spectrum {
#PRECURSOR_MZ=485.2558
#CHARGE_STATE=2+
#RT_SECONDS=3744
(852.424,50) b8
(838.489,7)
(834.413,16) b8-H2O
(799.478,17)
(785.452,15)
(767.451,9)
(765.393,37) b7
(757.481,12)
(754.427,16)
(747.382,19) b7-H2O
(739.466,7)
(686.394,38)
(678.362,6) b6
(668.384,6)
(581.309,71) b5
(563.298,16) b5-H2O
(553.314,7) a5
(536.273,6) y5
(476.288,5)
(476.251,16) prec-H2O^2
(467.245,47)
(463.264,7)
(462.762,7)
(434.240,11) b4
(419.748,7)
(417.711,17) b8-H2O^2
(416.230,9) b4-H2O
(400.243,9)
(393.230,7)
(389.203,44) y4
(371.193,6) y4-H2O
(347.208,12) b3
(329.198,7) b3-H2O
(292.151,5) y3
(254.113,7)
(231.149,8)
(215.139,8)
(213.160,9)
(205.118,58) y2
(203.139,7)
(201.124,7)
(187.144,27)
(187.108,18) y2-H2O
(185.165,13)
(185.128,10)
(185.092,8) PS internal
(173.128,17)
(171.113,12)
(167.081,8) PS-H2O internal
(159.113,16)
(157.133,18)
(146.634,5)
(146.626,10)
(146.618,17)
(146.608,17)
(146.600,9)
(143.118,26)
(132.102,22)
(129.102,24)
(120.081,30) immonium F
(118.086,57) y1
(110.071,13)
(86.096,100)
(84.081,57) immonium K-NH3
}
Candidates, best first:
1. KAFSFPSSV	confident, 99%
Molecular formula: C46H68N10O13
Calculated monoisotopic mass: 968.4967 Da
Precursor error: +0.3 ppm
Share of listed intensity explained: 49%
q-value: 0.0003
From protein: Zinc finger protein 878 (ZNF878, C9JN71)
Position in protein: 178-186
Species: Homo sapiens
Likely also present: GLLGGRNVAL, 2+, precursor 485.30. Ions: 132.102 is y1 | 171.113 is b2 | 203.139 is y2 | 668.384 is b7 | 686.394 is y7 | 767.451 is b8 | 799.478 is y8 | 838.489 is b9

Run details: The sample was taken from Homo sapiens. Conditions of this sample: run type: fraction series; strain: SK-N-MC expressing HLA-A*02:01; material: cells; health: Ewing sarcoma; treatment: interferon gamma; dose: 100 IU/mL; time: 24 h; extract: HLA class I peptides (bb7.2 immunoprecipitation); fraction: 2. No enzymatic digestion preceded the measurement of these peptides. Spectra were recorded on Orbitrap Fusion using HCD fragmentation.